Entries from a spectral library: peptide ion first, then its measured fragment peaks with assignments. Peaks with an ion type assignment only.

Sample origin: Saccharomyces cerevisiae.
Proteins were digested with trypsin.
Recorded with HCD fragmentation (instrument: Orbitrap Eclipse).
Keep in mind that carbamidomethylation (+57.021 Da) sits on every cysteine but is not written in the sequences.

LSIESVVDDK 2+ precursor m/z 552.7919
173.128 = 436 "a(2)+"
183.113 = 75 "b(2)-H2O+"
201.123 = 435 "b(2)+"
262.140 = 213 "y(2)+"
296.196 = 191 "b(3)-H2O+"
377.167 = 266 "y(3)+"
387.189 = 297 "y(7)-H2O++"
452.733 = 130 "y(8)++"
476.234 = 269 "y(4)+"
575.303 = 164 "y(5)+"
662.335 = 852 "y(6)+"
791.376 = 999 "y(7)+"
904.460 = 700 "y(8)+"
973.483 = 114 "y(9)-H2O+"
991.492 = 880 "y(9)+"
ID confidence: confident

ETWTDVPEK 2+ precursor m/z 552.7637
159.091 = 490 "imm. W"
373.207 = 999 "y(3)+"
429.206 = 105 "y(7)-NH3++"
472.274 = 214 "y(4)+"
587.305 = 280 "y(5)+"
688.350 = 452 "y(6)+"
874.429 = 375 "y(7)+"
ID confidence: confident